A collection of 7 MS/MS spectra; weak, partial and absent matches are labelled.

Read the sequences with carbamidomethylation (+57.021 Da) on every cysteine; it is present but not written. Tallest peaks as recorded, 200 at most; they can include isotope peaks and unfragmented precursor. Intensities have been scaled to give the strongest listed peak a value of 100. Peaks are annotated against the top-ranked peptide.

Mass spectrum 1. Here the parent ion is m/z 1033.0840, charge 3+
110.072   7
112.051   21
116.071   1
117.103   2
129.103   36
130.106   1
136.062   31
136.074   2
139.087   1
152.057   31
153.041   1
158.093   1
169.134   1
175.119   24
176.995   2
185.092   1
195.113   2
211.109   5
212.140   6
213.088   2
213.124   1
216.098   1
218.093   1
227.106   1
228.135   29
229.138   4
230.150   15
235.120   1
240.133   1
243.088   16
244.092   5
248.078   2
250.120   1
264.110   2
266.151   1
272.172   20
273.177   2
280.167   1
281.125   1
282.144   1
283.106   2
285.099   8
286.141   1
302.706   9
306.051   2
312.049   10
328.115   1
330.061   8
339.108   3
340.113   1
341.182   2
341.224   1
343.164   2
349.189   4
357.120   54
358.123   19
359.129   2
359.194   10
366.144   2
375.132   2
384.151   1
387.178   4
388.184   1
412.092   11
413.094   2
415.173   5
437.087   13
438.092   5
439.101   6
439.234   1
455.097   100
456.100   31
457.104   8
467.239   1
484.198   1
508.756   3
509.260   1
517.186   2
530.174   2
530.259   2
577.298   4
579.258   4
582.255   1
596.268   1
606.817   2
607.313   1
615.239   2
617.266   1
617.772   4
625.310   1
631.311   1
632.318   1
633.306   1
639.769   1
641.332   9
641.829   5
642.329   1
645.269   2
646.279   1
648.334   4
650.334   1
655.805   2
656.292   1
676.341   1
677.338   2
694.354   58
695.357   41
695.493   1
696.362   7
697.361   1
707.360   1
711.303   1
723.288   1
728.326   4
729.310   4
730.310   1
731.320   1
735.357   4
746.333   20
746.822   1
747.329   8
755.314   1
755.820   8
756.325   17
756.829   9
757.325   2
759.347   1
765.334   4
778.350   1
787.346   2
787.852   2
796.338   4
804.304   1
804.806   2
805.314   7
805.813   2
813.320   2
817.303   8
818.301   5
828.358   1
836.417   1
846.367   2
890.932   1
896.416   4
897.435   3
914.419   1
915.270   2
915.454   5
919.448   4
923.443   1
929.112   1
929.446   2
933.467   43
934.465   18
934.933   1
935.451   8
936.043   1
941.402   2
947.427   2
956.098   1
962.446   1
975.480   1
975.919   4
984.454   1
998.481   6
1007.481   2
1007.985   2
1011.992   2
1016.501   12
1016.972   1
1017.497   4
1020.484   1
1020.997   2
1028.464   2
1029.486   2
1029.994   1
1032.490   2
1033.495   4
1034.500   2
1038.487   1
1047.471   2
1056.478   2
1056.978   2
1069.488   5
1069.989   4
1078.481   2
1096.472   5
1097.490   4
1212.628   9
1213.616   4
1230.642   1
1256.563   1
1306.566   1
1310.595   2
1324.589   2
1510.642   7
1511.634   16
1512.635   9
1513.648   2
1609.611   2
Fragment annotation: imm. H = 110.072; y1-17 = 158.093; y1 = 175.119; b2-18 = 212.140; b2-17 = 213.124; b2 = 230.150; int PTS = 286.141; b3-18 = 341.182; b3 = 359.194; y9^2 = 467.239; y10-98^2 = 508.756; y10-98^2 iso1 = 509.260; b5 = 530.259; y5 = 577.298; y12-98^2 = 606.817; y12-98^2 iso1 = 607.313; b6 = 631.311; b6 iso1 = 632.318; y6 = 648.334; y12^2 = 655.805; b7-18 = 728.326; b7-17 = 729.310; b7-17 iso1 = 730.310; b7-17 iso2 = 731.320; y7 = 735.357; b7 = 746.333; y8 = 836.417; y9-18 = 915.454; y9 = 933.467; y9 iso1 = 934.465; y17-18^2 = 941.402; y10-98 = 1016.501; y10-98 iso1 = 1017.497; y10-18 = 1096.472; y12-98 = 1212.628; y12 = 1310.595; b13-98 = 1324.589
Peptide candidates:
  TKEGNTDPS[Phospho]STSHPTS[Phospho]PVT[Phospho]PTSASSLDR (40%)
  TKEGNTDPSS[Phospho]TSHPTS[Phospho]PVT[Phospho]PTSASSLDR (25%)
  TKEGNTDPS[Phospho]STS[Phospho]HPTSPVT[Phospho]PTSASSLDR (5%)
  none of these (30%)
These differ only in where the modification sits.

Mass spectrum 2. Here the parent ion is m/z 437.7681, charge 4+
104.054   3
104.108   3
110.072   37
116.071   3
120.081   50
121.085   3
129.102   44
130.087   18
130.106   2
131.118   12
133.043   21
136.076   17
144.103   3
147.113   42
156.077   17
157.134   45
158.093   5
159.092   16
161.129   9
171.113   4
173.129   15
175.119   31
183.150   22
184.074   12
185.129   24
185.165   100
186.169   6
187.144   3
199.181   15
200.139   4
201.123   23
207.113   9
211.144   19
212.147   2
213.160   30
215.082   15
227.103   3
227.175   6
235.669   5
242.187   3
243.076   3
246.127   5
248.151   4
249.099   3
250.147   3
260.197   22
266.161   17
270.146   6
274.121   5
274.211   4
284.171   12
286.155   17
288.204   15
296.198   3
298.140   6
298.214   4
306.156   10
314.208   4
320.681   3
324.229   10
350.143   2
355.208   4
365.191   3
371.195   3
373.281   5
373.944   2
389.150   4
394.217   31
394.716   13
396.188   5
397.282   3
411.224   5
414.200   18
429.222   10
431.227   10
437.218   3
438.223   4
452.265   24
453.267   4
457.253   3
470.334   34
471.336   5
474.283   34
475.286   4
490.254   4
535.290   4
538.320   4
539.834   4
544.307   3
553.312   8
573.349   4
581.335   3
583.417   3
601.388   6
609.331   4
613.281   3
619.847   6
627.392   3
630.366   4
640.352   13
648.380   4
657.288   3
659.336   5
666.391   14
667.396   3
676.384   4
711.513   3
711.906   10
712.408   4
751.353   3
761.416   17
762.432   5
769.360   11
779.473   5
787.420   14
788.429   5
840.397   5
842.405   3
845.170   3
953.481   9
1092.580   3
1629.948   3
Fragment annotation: imm. H = 110.072; y1-18 = 129.102; y1-17 = 130.087; y1-18 iso1 = 130.106; imm. C(cam) = 133.043; y1 = 147.113; a2 = 185.165; a2 iso1 = 186.169; y3^2 = 187.144; b2 = 213.160; y4^2 = 235.669; y2-18 = 242.187; y2 = 260.197; int IAL = 298.214; int IPL = 324.229; y3 = 373.281; b4 = 397.282; y4 = 470.334; y4 iso1 = 471.336; y9^2 = 539.834; y5 = 583.417; y10^2 = 619.847; y6 = 711.513; y12^2 = 711.906; y12^2 iso1 = 712.408
Peptide candidates:
  LVIALCSE[Methyl]HKIPLIK (85%)
  none of these (15%)

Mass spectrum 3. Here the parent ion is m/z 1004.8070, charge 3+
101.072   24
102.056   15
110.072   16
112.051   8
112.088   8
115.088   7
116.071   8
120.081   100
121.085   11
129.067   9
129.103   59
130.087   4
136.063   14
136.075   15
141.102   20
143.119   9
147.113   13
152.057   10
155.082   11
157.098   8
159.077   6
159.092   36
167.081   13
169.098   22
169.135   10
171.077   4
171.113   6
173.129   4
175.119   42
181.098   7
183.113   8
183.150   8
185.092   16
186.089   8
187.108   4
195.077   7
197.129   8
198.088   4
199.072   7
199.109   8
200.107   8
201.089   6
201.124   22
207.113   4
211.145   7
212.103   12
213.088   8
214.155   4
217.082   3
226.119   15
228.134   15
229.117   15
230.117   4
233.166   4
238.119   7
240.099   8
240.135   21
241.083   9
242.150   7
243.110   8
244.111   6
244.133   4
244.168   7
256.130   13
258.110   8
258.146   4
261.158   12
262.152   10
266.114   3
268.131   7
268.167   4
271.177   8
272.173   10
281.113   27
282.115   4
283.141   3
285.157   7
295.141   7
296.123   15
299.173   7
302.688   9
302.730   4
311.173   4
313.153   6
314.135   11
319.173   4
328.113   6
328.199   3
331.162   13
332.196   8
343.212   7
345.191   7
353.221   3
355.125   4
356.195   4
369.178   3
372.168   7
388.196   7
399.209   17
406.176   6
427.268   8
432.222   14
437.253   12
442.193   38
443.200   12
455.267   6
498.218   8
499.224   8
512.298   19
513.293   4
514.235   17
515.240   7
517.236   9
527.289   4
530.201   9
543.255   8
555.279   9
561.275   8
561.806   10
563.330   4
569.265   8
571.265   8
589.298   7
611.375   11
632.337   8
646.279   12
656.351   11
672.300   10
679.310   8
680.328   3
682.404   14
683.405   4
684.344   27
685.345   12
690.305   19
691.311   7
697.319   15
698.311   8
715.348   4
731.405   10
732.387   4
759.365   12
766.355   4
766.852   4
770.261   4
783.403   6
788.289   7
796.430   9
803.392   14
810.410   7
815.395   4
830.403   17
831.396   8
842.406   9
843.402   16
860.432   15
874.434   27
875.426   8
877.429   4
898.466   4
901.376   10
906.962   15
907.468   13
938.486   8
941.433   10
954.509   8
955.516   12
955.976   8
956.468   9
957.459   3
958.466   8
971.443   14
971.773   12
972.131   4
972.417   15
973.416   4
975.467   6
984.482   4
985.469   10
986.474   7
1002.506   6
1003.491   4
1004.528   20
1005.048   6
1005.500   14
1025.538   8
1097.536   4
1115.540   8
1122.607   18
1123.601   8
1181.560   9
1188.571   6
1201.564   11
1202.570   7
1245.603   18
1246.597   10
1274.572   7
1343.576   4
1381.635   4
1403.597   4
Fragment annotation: a2 = 101.072; imm. E = 102.056; imm. R-17 = 112.088; b2 = 129.067; imm. Y = 136.075; imm. W = 159.092; y1 = 175.119; b3 = 186.089; int GLG = 228.134; int PGT-18 = 238.119; int AGL = 242.150; int PGT = 256.130; y2 = 262.152; a4 = 271.177; int GVQ = 285.157; b4 = 299.173; int PSE = 314.135; a5 = 328.199; y3-18 = 345.191; b5 = 356.195; int GWQ = 372.168; int QNY = 406.176; a6 = 427.268; y4-98 = 432.222; b6-18 = 437.253; y7-18^2 = 442.193; b6 = 455.267; y4 = 530.201; int PSEQI = 555.279; y5-98 = 561.275; int PGTPSE = 569.265; y11^2 = 672.300; b8-17 = 680.328; y6-98 = 690.305; y6-98 iso1 = 691.311; y6 = 788.289; y7-98 = 803.392; b9-18 = 842.406; b9-17 = 843.402; b9 = 860.432; y8-98 = 874.434; y7 = 901.376; precursor-98^3 = 972.131; y8 = 972.417; y8 iso1 = 973.416; y9-98 = 1002.506; b12-18 = 1097.536; b12 = 1115.540; y10-98 = 1188.571; y11-98 = 1245.603; y11-98 iso1 = 1246.597; y11 = 1343.576
Peptide candidates:
  GAGLGVQNYPGTPSEQIGWQAIEES[Phospho]TSR (70%)
  GAGLGVQNYPGTPSEQIGWQAIEEST[Phospho]SR (15%)
  none of these (15%)
These differ only in where the modification sits.

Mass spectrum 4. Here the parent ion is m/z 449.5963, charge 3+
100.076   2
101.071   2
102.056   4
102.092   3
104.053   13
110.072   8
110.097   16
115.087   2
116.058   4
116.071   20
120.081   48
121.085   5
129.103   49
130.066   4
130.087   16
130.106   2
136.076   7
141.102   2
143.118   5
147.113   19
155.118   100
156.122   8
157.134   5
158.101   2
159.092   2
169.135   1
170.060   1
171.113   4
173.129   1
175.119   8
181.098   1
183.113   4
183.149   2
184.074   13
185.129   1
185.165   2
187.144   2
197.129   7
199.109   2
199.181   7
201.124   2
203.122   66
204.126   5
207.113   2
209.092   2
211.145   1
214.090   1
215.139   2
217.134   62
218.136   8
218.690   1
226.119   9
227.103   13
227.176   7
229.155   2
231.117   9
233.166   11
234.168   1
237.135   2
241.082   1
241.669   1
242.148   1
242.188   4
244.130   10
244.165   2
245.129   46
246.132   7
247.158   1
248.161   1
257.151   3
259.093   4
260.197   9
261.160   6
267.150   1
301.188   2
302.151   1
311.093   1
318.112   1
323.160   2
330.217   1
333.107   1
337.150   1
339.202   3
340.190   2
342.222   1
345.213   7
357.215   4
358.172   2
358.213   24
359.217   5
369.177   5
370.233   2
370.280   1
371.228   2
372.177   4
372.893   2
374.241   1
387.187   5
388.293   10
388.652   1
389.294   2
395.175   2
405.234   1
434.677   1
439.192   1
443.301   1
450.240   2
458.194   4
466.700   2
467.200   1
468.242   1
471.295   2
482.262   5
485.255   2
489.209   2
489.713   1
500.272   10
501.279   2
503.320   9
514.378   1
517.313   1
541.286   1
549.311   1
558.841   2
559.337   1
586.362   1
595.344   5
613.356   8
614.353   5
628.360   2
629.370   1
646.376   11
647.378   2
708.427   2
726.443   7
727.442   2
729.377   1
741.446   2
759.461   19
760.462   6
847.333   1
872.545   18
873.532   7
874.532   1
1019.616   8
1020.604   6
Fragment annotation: imm. M = 104.053; imm. F = 120.081; imm. F iso1 = 121.085; y1-18 = 129.103; y1-17 = 130.087; y1-18 iso1 = 130.106; y1 = 147.113; a2 = 203.122; a2 iso1 = 204.126; b2 = 231.117; y2-18 = 242.188; y2 = 260.197; int DKL = 357.215; int PFL = 358.213; int PFL iso1 = 359.217; int E[Methyl]DK-18 = 369.177; int LLE[Methyl] = 370.233; y3-18 = 370.280; y6-18^2 = 371.228; int LE[Methyl]D = 372.177; y9^3 = 372.893; int E[Methyl]DK = 387.187; y3 = 388.293; y3 iso1 = 389.294; int PFLL = 471.295; int LE[Methyl]DK = 500.272; int LE[Methyl]DK iso1 = 501.279; y4 = 503.320; y9^2 = 558.841; int PFLLE[Methyl] = 614.353; y5 = 646.376; y5 iso1 = 647.378; y6-18 = 741.446; y6 = 759.461; y6 iso1 = 760.462; y7 = 872.545; y8 = 1019.616
Peptide candidates:
  VMPFLLE[Methyl]DKLK (90%)

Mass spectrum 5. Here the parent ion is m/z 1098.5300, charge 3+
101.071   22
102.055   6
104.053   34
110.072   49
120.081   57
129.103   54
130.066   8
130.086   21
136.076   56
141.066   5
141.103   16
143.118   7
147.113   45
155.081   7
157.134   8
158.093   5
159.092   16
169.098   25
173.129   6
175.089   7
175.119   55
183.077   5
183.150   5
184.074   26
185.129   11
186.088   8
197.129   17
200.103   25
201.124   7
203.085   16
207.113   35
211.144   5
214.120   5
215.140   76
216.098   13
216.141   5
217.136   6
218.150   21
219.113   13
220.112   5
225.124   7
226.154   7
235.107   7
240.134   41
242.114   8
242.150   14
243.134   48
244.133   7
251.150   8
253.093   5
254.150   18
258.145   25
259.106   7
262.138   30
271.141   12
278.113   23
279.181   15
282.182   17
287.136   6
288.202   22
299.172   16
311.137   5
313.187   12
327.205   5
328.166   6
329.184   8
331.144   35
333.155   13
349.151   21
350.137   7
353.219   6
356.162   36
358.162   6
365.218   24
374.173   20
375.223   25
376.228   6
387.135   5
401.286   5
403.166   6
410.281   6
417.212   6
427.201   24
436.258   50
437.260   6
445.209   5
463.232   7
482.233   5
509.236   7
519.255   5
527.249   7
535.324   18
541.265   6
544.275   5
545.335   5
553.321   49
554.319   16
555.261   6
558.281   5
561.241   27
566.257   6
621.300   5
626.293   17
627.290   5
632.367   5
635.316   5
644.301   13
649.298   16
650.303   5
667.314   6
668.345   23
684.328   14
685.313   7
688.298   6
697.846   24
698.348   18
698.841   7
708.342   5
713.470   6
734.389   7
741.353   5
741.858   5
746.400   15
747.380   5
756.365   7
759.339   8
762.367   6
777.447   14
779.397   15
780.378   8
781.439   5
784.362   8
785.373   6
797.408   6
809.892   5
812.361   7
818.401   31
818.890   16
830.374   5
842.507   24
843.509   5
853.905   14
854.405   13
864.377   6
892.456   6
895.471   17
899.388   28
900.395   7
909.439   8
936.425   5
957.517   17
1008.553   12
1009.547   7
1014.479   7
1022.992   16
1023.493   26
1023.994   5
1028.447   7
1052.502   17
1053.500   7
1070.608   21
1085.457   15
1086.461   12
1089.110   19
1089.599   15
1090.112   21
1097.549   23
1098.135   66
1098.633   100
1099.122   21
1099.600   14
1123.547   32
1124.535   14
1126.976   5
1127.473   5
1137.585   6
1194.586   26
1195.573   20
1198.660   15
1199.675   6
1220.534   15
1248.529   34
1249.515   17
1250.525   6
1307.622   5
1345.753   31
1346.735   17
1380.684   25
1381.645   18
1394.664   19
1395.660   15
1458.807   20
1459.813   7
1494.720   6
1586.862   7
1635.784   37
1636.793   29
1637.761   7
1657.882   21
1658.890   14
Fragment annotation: imm. Q = 101.071; a1 = 102.055; imm. M = 104.053; imm. H = 110.072; imm. F = 120.081; imm. Y = 136.076; y1-17 = 158.093; y1 = 175.119; a2 = 215.140; a2 iso1 = 216.141; b2-18 = 225.124; int PGS = 242.114; b2 = 243.134; int AQA = 271.141; int LAP = 282.182; y2 = 288.202; int MAQ = 331.144; b3-18 = 356.162; b3 = 374.173; int PCE = 387.135; int CEL = 403.166; a4 = 417.212; b4-18 = 427.201; b4 = 445.209; y4 = 553.321; y4 iso1 = 554.319; b5-18 = 555.261; b6-18 = 626.293; b6 = 644.301; y5 = 668.345; y11^2 = 697.846; y11^2 iso1 = 698.348; y12^2 = 741.353; y12^2 iso1 = 741.858; y6 = 781.439; y14-17^2 = 809.892; y14^2 = 818.401; y15^2 = 853.905; y15^2 iso1 = 854.405; b8 = 864.377; y7 = 895.471; y8 = 1008.553; y9 = 1137.585; y11 = 1394.664; y11 iso1 = 1395.660; y14 = 1635.784; y14 iso1 = 1636.793
Peptide candidates:
  EIMAQAYGIYN[Deamidated]AFLAPGSPCELNIDHQLR isolated at M+1 (60%)
  EIMAQAYGIYNAFLAPGSPCELNIDHQLR isolated at M+2 (30%)
A deamidated peptide is hard to tell from a heavier isotope of the unmodified one.

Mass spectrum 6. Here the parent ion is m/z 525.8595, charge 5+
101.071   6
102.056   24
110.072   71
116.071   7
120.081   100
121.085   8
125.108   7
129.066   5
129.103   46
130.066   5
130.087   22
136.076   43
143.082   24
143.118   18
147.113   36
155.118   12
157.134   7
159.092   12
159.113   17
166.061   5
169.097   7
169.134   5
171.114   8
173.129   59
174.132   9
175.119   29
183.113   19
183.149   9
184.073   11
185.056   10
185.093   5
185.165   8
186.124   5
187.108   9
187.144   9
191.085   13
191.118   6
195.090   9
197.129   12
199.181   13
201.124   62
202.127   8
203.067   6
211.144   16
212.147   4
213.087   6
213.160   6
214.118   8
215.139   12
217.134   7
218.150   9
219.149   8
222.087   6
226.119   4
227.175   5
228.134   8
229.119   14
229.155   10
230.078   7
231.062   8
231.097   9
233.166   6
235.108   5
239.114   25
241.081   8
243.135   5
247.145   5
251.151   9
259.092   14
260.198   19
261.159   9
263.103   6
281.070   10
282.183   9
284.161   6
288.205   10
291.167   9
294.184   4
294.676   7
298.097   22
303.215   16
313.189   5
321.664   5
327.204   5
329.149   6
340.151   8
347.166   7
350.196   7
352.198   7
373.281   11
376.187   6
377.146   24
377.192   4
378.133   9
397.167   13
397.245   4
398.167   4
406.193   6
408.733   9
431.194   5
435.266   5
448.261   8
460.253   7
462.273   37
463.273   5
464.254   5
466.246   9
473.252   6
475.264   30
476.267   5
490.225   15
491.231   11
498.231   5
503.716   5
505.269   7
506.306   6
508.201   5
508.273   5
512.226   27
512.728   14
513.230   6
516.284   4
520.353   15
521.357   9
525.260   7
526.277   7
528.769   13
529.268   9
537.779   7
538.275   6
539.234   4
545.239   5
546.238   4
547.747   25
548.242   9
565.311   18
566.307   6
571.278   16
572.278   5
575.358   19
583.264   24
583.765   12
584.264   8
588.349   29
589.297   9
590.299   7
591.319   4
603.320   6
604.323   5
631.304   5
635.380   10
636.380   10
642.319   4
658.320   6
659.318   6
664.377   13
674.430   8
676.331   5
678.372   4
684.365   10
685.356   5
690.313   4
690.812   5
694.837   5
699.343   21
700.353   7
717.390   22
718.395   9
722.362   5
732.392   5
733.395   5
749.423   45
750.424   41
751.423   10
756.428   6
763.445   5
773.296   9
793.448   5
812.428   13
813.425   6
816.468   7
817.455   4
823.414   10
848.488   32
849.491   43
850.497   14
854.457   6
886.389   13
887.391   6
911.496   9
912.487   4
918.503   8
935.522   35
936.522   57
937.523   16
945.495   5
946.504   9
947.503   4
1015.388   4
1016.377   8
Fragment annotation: imm. E = 102.056; imm. H = 110.072; imm. F = 120.081; imm. F iso1 = 121.085; y1-18 = 129.103; y1-17 = 130.087; y1 = 147.113; y4^3 = 159.092; y5^2 = 294.676; b2 = 298.097; y2 = 303.215; y6-18^2 = 350.196; int FDL = 376.187; int NFD = 377.146; b3 = 397.167; b3 iso1 = 398.167; y7^2 = 408.733; y8-18^2 = 464.254; y8^2 = 473.252; y4 = 475.264; y4 iso1 = 476.267; b8-17^2 = 503.716; b8^2 = 512.226; b8^2 iso1 = 512.728; b8^2 iso2 = 513.230; y9-18^2 = 528.769; y9-18^2 iso1 = 529.268; y9^2 = 537.779; b9-17^2 = 539.234; b9^2 = 547.747; b10^2 = 583.264; b10^2 iso1 = 583.765; b10^2 iso2 = 584.264; y5 = 588.349; b12^2 = 690.313; b12^2 iso1 = 690.812; y6 = 717.390; y6 iso1 = 718.395; b6 = 773.296; y7 = 816.468; b7 = 886.389; b7 iso1 = 887.391; y8 = 945.495; y8 iso1 = 946.504; y8 iso2 = 947.503
Peptide candidates:
  CHVNFDLHAAVDGLEEVELGDRK isolated at M+2 (99%)

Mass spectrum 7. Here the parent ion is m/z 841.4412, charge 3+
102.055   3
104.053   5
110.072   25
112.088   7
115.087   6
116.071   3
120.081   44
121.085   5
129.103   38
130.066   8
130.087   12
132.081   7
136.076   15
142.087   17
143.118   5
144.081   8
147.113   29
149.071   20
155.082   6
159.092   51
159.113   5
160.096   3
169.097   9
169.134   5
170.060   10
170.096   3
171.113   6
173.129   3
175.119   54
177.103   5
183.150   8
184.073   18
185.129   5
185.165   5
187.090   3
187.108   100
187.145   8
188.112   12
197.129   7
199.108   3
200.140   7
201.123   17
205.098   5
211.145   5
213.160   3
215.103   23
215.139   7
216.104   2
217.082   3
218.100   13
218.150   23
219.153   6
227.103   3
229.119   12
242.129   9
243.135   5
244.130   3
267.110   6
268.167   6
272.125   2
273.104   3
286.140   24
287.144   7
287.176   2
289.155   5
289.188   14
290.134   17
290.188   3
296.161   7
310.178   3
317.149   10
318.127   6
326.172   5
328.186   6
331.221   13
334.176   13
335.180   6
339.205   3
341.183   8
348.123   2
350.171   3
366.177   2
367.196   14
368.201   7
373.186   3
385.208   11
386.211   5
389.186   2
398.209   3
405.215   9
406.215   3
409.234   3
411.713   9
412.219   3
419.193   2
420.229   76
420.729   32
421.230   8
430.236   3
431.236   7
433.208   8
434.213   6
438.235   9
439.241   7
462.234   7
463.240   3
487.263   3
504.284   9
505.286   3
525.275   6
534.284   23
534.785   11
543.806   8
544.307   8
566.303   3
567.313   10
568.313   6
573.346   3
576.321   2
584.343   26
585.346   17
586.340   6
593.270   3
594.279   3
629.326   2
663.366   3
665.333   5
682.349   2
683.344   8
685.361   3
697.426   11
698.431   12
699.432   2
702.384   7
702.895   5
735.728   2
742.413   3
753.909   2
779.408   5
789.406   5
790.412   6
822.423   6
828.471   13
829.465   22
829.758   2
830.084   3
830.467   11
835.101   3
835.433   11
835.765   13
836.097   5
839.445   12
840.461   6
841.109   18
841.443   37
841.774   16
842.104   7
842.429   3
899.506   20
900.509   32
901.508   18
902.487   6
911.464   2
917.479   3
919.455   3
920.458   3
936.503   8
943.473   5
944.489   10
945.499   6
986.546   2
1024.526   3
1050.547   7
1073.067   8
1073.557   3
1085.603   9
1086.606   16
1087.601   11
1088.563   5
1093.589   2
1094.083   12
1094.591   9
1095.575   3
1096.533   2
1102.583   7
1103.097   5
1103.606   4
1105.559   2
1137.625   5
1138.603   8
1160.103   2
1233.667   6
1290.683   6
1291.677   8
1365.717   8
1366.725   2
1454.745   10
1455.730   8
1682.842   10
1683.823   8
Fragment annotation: imm. E = 102.055; imm. M = 104.053; imm. H = 110.072; imm. R-17 = 112.088; imm. W = 159.092; imm. W iso1 = 160.096; y1 = 175.119; y4^2 = 287.176; a2 = 290.134; b2 = 318.127; y2 = 331.221; int MSE = 348.123; int LDH = 366.177; int NRP = 368.201; y6-17^2 = 411.713; y6^2 = 420.229; y6^2 iso1 = 420.729; y6^2 iso2 = 421.230; y8-18^2 = 525.275; y8^2 = 534.284; y8^2 iso1 = 534.785; y4 = 573.346; y5-17 = 685.361; y5 = 702.384; y6-17 = 822.423; precursor-18^3 = 835.101; precursor-17^3 = 835.433; precursor-17^3 iso1 = 835.765; precursor-17^3 iso2 = 836.097; y6 = 839.445; precursor^3 = 841.109; precursor^3 iso1 = 841.443; precursor^3 iso2 = 841.774; precursor^3 iso3 = 842.104; y15-17^2 = 936.503; y8-17 = 1050.547; y18-18^2 = 1093.589; y18-17^2 = 1094.083; y18-17^2 iso1 = 1094.591; b9-17 = 1096.533; y18^2 = 1102.583; b12 = 1454.745; b14 = 1682.842
Peptide candidates:
  WMSEVLNRPLIDLDHELERR isolated at M+1 (80%)
  none of these (20%)

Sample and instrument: The sample derives from Neurospora crassa. Proteolytic enzyme: trypsin. These spectra were measured on Q Exactive.